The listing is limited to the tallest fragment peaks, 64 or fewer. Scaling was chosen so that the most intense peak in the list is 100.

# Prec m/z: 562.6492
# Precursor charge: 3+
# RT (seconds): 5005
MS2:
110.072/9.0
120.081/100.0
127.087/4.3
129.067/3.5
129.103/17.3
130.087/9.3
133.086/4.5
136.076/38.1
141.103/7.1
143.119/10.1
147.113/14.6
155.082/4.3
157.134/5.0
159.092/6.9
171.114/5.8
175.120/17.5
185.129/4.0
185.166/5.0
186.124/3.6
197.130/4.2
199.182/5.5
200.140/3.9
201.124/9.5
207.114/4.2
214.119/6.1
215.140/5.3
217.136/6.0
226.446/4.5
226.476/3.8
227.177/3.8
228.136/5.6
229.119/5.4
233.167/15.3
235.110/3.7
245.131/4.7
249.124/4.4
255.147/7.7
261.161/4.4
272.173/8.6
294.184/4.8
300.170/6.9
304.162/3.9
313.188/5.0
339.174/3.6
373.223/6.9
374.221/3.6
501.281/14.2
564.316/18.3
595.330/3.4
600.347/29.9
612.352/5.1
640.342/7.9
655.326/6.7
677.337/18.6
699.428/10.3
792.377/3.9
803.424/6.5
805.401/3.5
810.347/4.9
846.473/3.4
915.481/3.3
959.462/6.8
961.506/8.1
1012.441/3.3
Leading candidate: LWVNVLDFVVQTPR
Confidence in the match: confident
Chemical formula: C80H124N20O20 | Theoretical neutral mass: 1684.9301 Da | Share of listed intensity explained: 40% | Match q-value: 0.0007
Peaks accounted for:
120.081: immonium F
159.092: immonium W
175.120: y1
255.147: y2-17
272.173: y2
300.170: b2
313.188: int(VNV)
373.223: y3
501.281: y4
595.330: b5-17
600.347: y5
612.352: b5
699.428: y6
846.473: y7
961.506: y8

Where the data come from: The enzyme used for digestion was trypsin. The fragments were produced by HCD.